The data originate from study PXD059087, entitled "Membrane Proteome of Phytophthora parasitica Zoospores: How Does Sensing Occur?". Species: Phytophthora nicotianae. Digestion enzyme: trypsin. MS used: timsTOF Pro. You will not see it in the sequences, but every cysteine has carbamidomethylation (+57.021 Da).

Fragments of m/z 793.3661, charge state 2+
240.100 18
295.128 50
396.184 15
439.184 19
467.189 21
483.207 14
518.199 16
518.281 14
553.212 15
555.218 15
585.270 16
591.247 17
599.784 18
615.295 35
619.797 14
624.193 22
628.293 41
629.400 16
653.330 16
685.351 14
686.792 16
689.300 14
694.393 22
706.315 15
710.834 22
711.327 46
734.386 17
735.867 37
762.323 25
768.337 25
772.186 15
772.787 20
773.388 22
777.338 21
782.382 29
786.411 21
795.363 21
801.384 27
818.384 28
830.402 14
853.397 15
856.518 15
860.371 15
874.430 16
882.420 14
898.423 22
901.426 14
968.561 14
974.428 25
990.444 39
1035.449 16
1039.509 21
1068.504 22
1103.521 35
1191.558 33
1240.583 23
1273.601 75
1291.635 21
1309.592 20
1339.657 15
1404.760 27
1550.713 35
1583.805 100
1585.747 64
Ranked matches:
1) STSVTDNLGDLSTFE: highly likely, 85%
Modifications: none | Chemical formula: C66H104N16O29 | Measured neutral mass: 1584.718 Da
Interpreted peaks:
1273.601	b13-H2O
295.128	y2
711.327	y6
990.444	b10
1103.521	b11
818.384	b8
768.337	y7
396.184	y3
483.207	y4